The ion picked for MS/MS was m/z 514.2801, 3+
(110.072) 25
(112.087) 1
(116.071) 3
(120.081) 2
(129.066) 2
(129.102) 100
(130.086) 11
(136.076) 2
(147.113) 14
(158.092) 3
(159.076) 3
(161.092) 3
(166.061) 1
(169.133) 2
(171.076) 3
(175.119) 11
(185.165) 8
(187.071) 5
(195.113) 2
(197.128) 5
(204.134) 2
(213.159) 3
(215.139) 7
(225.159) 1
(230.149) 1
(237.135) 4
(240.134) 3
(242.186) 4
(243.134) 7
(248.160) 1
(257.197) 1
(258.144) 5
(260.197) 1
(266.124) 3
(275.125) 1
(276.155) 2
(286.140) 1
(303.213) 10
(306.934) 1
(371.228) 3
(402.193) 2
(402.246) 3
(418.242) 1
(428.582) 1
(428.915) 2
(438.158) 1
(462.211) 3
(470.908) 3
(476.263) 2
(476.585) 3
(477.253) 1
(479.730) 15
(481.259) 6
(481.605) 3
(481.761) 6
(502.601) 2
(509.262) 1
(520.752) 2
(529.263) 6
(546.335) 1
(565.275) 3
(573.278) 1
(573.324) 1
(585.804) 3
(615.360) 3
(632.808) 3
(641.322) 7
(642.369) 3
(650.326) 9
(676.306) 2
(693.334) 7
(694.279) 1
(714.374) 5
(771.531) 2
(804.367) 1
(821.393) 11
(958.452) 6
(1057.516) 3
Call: LKEIVHQQM(diox)GGLR - very likely, 90%
Formula: C65H113N21O20S | Theoretical neutral mass: 1539.8191 Da | Bond coverage: 10 of 12 | From protein: Inosine-5'-monophosphate dehydrogenase (guaB, B6EGZ5) | Location: 427-439 | Measured neutral mass: 1539.818 Da | Order not shown by the fragments: G10-L12
Fragment assignments: y_1 (175.119), y_4 (402.246), y_5 (565.275), y_6 (693.334), y_7 (821.393), y_8 (958.452), y_8++ (479.730), y_9 (1057.516), y_9++ (529.263), y_10++ (585.804), y_11++ (650.326), y_12++ (714.374), y_12+++ (476.585), b_2 (242.186), b_3 (371.228), y_1-NH3 (158.092), y_6-NH3 (676.306), y_7-NH3 (804.367), y_9-NH3++ (520.752), y_11-H2O++ (641.322), b_2-NH3 (225.159), imm(H) (110.072), imm(R-NH3) (112.087)

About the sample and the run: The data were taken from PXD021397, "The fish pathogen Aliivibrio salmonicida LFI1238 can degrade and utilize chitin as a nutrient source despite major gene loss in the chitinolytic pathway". Sampled organism(s): Aliivibrio salmonicida LFI1238. Digestion was done with trypsin. The fragmentation method was HCD, and the measurements were made on Q Exactive.